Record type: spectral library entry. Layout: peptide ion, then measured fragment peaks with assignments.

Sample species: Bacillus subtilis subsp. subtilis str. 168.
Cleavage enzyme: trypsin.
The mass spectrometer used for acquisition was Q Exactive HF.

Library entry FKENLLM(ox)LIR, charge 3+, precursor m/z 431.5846
103.039	0.43
104.675	0.02
104.854	0.02
105.044	0.08
110.072	0.06
115.002	0.02
116.071	0.02
120.081	0.21 immonium F
129.102	0.14
129.878	0.02
131.070	0.09
133.086	0.47
135.090	0.08
136.076	0.03
147.065	0.04
147.113	0.03
149.045	0.05
150.044	0.02
159.113	0.03
167.055	0.21
168.055	0.05
169.052	0.06
175.119	0.09 y1+
177.101	0.03
177.112	0.08
191.091	0.03
200.139	0.03
207.044	0.02
208.953	0.03
211.168	0.02
213.160	0.03
221.138	0.02
225.043	0.03
235.118	0.06
244.093	0.02
251.150	0.02
251.962	0.03
271.176	0.03 y2-NH3+
276.171	0.03 b2+
282.351	0.02
288.202	0.06 y2+
296.513	0.03
302.676	0.08
331.207	0.07 y5++
343.014	0.05
344.976	0.03
344.995	0.04
348.849	0.02
350.705	0.02
359.028	0.14
359.218	0.06
360.028	0.20
361.025	1.00
372.518	0.02
400.183	0.03
401.287	0.13 y3+
410.252	0.03 prec-CH4SO+++
410.587	0.03 prec-CH4SO+++ isotope
415.036	0.03
415.254	0.08
416.037	0.03
420.199	0.02
425.246	0.06
427.739	0.03
457.299	0.02
459.695	0.02
476.267	0.05
484.324	0.15 y4-CH4SO+
512.287	0.02
512.620	0.03
519.257	0.03 b4+
543.172	0.02
547.705	0.02
548.323	0.19 y4+
549.943	0.02
597.409	0.04 y5-CH4SO+
615.314	0.02 b5-NH3+
632.340	0.09 b5+
642.851	0.03
697.059	0.02
718.419	0.03
746.532	0.03
762.069	0.02
866.005	0.03
973.380	0.02
1067.048	0.02
1259.805	0.02
Probability correct: 99%

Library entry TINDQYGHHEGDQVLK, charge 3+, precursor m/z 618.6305
101.071	0.07 immonium Q
101.108	0.01 immonium K
110.071	0.10 immonium H
113.071	0.04
116.071	0.01
120.079	0.01
120.081	0.29
129.102	0.17 y1-H2O+
130.086	0.06 y1-NH3+
131.082	0.08
136.076	0.05 immonium Y
141.066	0.01
142.123	0.04
143.118	0.02
147.113	0.15 y1+
159.076	0.06
175.119	0.01
187.144	1.00 a2+
210.357	0.09
210.364	0.02
215.139	0.22 b2+
221.129	0.04
226.155	0.08
227.139	0.01
230.077	0.01 ND internal
244.093	0.01 DQ internal
244.165	0.34 y4++
249.123	0.02
260.139	0.01
260.197	0.07 y2+
273.134	0.02
288.134	0.04
301.129	0.03
304.841	0.02
329.182	0.02 b3+
343.234	0.02
358.135	0.02 NDQ internal
359.264	0.01 y3+
397.162	0.01
407.192	0.02
444.208	0.01 b4+
451.223	0.01
463.240	0.01 y8++
487.324	0.02 y4+
516.887	0.01
521.199	0.02 NDQY internal
531.770	0.01 y9++
544.911	0.02
547.253	0.03 y14+++
560.281	0.03 y10++
565.910	0.05
566.243	0.07
582.282	0.04
585.259	0.01
585.731	0.01
591.262	0.04
595.235	0.01
597.267	0.09
601.318	0.02
603.713	0.02
606.592	0.02
612.597	0.10
612.626	0.01 prec-H2O+++
612.959	0.04 prec-NH3+++
641.248	0.03
641.812	0.05 y11++
650.785	0.02
659.372	0.02 y6+
659.759	0.02
677.247	0.01
690.781	0.04
692.305	0.01
695.285	0.01
696.837	0.02 y12-H2O++
697.329	0.01 y12-NH3++
697.831	0.01 y12-NH3++ isotope
705.840	0.03 y12++
715.277	0.02
724.282	0.02
742.827	0.03
749.391	0.01
756.283	0.03
756.784	0.03
763.355	0.05 y13++
774.826	0.05
788.415	0.01 y7+
798.850	0.01
805.816	0.03
811.370	0.03 y14-H2O++
811.866	0.05 y14-NH3++
816.361	0.02
816.862	0.02
820.376	0.43 y14++
825.861	0.01
848.361	0.02
863.438	0.02
882.404	0.03
925.472	0.02 y8+
1119.553	0.02 y10+
1153.425	0.01
Probability correct: 99%

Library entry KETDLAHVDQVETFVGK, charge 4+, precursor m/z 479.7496
101.071	0.09 immonium Q
102.055	0.27 immonium E
110.072	0.30 immonium H
115.087	0.07
120.081	0.39 immonium F
129.102	0.48 y1-H2O+
130.050	0.06
130.086	0.08 y1-NH3+
136.076	0.26
140.071	0.04
143.082	0.06
147.113	0.15 y1+
159.092	0.07
175.119	0.13
185.092	0.05
186.124	0.11 y2-H2O+
187.144	0.09
201.123	0.04
203.103	0.10 ET-CO internal
204.134	0.53 y2+
211.197	0.26
212.103	0.05
213.087	0.04 ET-H2O internal
215.102	0.04 VD internal
219.113	0.05
221.128	0.16 TF-CO internal
230.113	0.05
231.098	0.13 ET internal
240.134	0.08 b2-H2O+
249.123	0.14 TF internal
276.163	0.06 y5++
281.664	0.05
288.203	0.13
297.191	0.05
299.138	0.07
303.202	0.38 y3+
314.150	0.04
327.133	0.04
342.145	0.04
343.160	0.04 VDQ internal
343.467	0.03
359.193	0.04 b3+
360.155	0.06
363.524	0.06
382.693	0.09
384.206	0.06
394.161	0.09
397.871	0.08
398.171	0.06
398.204	0.15 b7++
403.547	0.04
406.695	0.04
425.261	0.05
430.231	0.04
439.235	0.10
447.737	0.05 b8++
450.271	0.21 y4+
460.251	0.04
465.198	0.04
466.487	0.04
470.744	0.07
470.991	0.14
474.219	0.09 b4+
475.247	0.23 prec-H2O++++
475.497	0.26 prec-NH3++++
489.760	0.10
496.737	0.07 b9-NH3++
505.251	0.27 b9++
509.264	0.11
513.764	0.38
518.270	0.37
544.784	0.08
551.296	0.04
551.319	0.45 y5+
553.789	0.26
555.285	0.14
557.225	0.06
560.275	0.06 b10-H2O++
560.768	0.06 b10-NH3++
562.322	0.14
569.281	1.00 b10++
580.302	0.06
589.309	0.20
596.305	0.04
604.816	0.07
610.250	0.05
610.303	0.07 b11-NH3++
618.815	0.27 b11++
628.262	0.13
645.847	0.04
658.340	0.07 b6+
662.351	0.17 y6-H2O+
677.348	0.04
680.361	0.26 y6+
683.834	0.04
741.345	0.08
764.382	0.13
795.398	0.08 b7+
877.462	0.06
880.419	0.04
Probability correct: 99%

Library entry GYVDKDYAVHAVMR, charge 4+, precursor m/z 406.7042
102.055	0.03
110.072	0.43 immonium H
116.071	0.04
119.049	0.06
120.081	0.33
129.102	0.36
130.086	0.05
136.076	1.00 immonium Y
138.091	0.05
143.118	0.05
146.060	0.04
147.113	0.08
155.118	0.03
157.097	0.05
158.092	0.03 y1-NH3+
166.086	0.04
169.097	0.04
174.055	0.04
175.119	0.24 y1+
183.113	0.06
185.092	0.05
187.108	0.06
193.097	0.91 a2+
197.129	0.03
200.139	0.07
207.113	0.04 YA-CO internal
209.092	0.04
209.104	0.08 HA internal
211.352	0.09
211.358	0.04
214.053	0.03
215.139	0.04
221.092	0.13 b2+
224.074	0.23
226.119	0.08
235.108	0.04 YA internal
235.115	0.08
235.144	0.05
237.135	0.04 VH internal
237.610	0.06
241.101	0.04
243.134	0.03
243.628	0.04
244.129	0.05 DK internal
246.156	0.54
248.653	0.03
249.123	0.05
251.102	0.04 DY-CO internal
269.095	0.05
279.098	0.04 DY internal
285.135	0.05
288.203	0.07
289.133	0.03 y2-NH3+
292.136	0.05
306.159	0.05 y2+
307.166	0.20 y5++
314.647	0.05
324.134	0.05
332.526	0.03
332.860	0.04
333.706	0.03
341.182	0.03
348.678	0.04
350.135	0.07 DYA internal
356.700	0.03 y6++
377.222	0.14
391.534	0.03
391.712	0.04
392.219	0.04 y7++
392.449	0.04 y13++++
392.700	0.05 y13++++ isotope
395.204	0.03
397.210	0.07 y10+++
416.214	0.07
425.262	0.08
432.738	0.09
435.552	0.24 y11+++
441.743	0.10
458.225	0.03 VDKD internal
462.571	0.03
468.575	0.57 y12+++
470.752	0.06
473.751	0.04 y8++
476.265	0.17 y4+
486.250	0.05
496.299	0.14
498.285	0.03
500.249	0.03
531.264	0.08 y9++
535.274	0.06
546.794	0.03
561.788	0.05
595.311	0.08 y10++
613.325	0.12 y5+
628.288	0.14
652.825	0.07 y11++
666.405	0.04
712.393	0.04 y6+
753.437	0.05
783.430	0.05 y7+
Probability correct: 99%

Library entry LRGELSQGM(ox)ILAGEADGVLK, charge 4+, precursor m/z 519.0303
101.071	0.10 immonium Q
102.055	0.11 immonium E
104.053	0.03 immonium M
110.072	0.08
116.071	0.04
120.081	0.18
124.039	0.04
129.066	0.04
129.102	0.36 y1-H2O+
130.086	0.19 y1-NH3+
136.076	0.09
138.091	0.14
141.066	0.07
141.102	0.03
143.118	0.05
144.081	0.06
145.076	0.13
147.113	0.35 y1+
149.045	0.07
157.097	0.04
157.133	0.04
159.076	0.09
167.056	0.26
169.097	0.07
169.134	0.07
171.092	0.06
171.113	0.05
173.129	0.04
175.119	0.05
183.149	0.05
185.092	0.04
185.165	0.05
187.071	0.12
187.108	0.05
187.144	0.08
197.128	0.05
199.087	0.11
201.123	0.19
205.064	0.06
215.139	0.09
216.098	0.05
223.064	0.05
229.118	0.03
231.097	0.04
239.095	0.10
258.108	0.05 AGE internal
259.092	0.05
260.197	0.19 y2+
262.140	0.13
271.176	0.05
272.124	0.03 DGV internal
281.050	0.09
299.062	1.00
310.212	0.04
314.113	0.08
316.096	0.03
318.148	0.04 GM(ox)I internal
344.976	0.10
345.682	0.08
359.028	0.12
366.177	0.05
374.119	0.04
377.680	0.08
383.193	0.03
387.187	0.04 GELS internal
398.258	0.05
405.198	0.04
415.036	0.20
416.287	0.09 y4+
421.230	0.06 b8++
430.302	0.07
434.223	0.05
438.308	0.04
456.256	0.12 b4+
462.779	0.05
485.743	0.04 b9-H2O++
494.747	0.11 b9++
503.107	0.07
505.324	0.04
531.314	0.07 y5+
551.289	0.05 b10++
551.391	0.05
559.345	0.11
564.798	0.03
569.341	0.10 b5+
602.351	0.14 y6+
607.319	0.10
634.402	0.03
638.362	0.03 b6-H2O+
656.372	0.03 b6+
662.388	0.03
688.387	0.11
754.355	0.10
788.415	0.14 y8+
801.473	0.11
841.451	0.04 b8+
859.453	0.15 y9+
906.540	0.04
924.551	0.30
988.486	0.07 b9+
Probability correct: 99%